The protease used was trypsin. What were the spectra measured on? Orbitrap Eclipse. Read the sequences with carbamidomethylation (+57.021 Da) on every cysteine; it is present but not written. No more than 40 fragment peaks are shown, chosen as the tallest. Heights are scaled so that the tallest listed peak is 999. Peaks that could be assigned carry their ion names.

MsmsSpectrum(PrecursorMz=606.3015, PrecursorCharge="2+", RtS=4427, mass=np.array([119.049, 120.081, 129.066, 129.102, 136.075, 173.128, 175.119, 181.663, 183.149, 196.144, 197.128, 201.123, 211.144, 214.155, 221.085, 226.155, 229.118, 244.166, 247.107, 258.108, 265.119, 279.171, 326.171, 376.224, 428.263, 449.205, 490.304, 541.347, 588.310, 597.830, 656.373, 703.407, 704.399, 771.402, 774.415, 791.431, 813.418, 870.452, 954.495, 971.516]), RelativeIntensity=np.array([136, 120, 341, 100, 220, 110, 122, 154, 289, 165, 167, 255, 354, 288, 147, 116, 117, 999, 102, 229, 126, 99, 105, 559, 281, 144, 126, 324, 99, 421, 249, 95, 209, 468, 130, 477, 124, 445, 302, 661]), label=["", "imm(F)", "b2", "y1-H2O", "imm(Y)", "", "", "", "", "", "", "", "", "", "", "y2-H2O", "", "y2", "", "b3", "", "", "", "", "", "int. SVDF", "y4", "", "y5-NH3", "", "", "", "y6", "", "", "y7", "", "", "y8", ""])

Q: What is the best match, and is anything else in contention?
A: GAEYSVDFVPK
Confidence in the match: 99%